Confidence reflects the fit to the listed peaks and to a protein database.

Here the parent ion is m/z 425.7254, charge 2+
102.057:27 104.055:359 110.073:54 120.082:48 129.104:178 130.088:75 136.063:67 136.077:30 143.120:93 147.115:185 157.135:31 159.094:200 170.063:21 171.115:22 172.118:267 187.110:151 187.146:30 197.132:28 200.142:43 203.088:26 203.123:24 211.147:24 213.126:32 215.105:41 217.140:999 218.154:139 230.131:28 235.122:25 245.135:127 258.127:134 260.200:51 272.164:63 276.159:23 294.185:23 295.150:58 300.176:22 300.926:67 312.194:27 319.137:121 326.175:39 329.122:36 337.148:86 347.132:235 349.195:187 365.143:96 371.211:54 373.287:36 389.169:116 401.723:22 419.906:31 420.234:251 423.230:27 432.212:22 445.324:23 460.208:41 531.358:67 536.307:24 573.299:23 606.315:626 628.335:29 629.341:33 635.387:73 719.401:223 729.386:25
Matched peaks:
y1 +K	147.115
y2 +A	218.154
y3 +M	349.195
y4 +A	420.234
y5 +W	606.315
y6 +L	719.401
b2 +ML	245.135
y1-H2O	129.104
y1-NH3	130.088
y2-H2O	200.142
y5-NH3++	295.150
a2	217.140
internal AM	203.088
internal WA-CO	230.131
internal WA	258.127
internal LW	300.176
internal LWA	371.211
internal WAM	389.169
internal WAMA	460.208
M immonium	104.055
W immonium	159.094
Top candidate: MLWAMAK (99%)
Elemental formula: C39H63N9O8S2 | Monoisotopic mass: 849.4241 Da | Precursor error: +14.3 ppm | Intensity explained: 64% | Bond coverage: 6 of 6 | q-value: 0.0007 | Measured neutral mass: 849.436 Da | Residues whose order the peaks leave open: none

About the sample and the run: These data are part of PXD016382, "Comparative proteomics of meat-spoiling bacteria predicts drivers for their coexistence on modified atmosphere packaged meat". Sample conditions: material: bacterial cells; medium: meat simulation medium; time: exponential growth phase. Enzyme: trypsin. MS instrument: Q Exactive HF-X | fragmentation: HCD.